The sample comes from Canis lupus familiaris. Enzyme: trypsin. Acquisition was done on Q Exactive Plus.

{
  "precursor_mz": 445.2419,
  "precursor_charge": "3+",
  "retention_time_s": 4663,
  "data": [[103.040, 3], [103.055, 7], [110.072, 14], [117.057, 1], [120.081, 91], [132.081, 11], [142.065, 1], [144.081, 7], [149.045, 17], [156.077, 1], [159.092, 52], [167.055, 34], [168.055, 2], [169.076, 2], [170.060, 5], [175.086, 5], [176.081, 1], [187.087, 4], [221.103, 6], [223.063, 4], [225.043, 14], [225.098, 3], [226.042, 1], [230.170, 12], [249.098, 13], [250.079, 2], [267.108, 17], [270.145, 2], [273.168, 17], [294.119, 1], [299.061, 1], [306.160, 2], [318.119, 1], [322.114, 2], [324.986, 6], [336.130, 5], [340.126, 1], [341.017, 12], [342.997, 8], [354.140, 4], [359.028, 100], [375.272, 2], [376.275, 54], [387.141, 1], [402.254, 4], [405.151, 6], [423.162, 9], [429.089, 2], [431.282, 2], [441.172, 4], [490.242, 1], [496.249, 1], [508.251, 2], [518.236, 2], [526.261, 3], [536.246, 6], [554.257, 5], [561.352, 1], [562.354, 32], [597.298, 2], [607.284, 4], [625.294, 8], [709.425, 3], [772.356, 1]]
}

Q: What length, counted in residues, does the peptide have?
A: The peptide has 9 residues.

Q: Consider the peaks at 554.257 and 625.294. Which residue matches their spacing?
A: The gap is 71.037, which matches alanine (A), residue mass 71.037.

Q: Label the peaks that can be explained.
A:
376.275  y1
562.354  y2
709.425  y3
267.108  b2
354.140  b3
441.172  b4
554.257  b5
625.294  b6
772.356  b7
273.168  y2-NH3 2+
249.098  b2-H2O
336.130  b3-H2O
423.162  b4-H2O
536.246  b5-H2O
607.284  b6-H2O
526.261  a5
597.298  a6
225.098  internal-HS
110.072  imm(H)
120.081  imm(F)
159.092  imm(W)
230.170  cleaved tag

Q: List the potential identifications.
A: EHSSLAFWK[+229.1629] (confidence 0.99)

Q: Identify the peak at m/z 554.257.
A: Assignment for m/z 554.257: b5, i.e. the first 5 residues (EHSSL), charge 1+.

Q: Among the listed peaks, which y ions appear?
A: y1, y2 and y3.

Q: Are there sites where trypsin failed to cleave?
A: No site was missed.

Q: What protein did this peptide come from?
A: Beta-2-glycoprotein 1 (APOH, P33703), residues 328 to 336.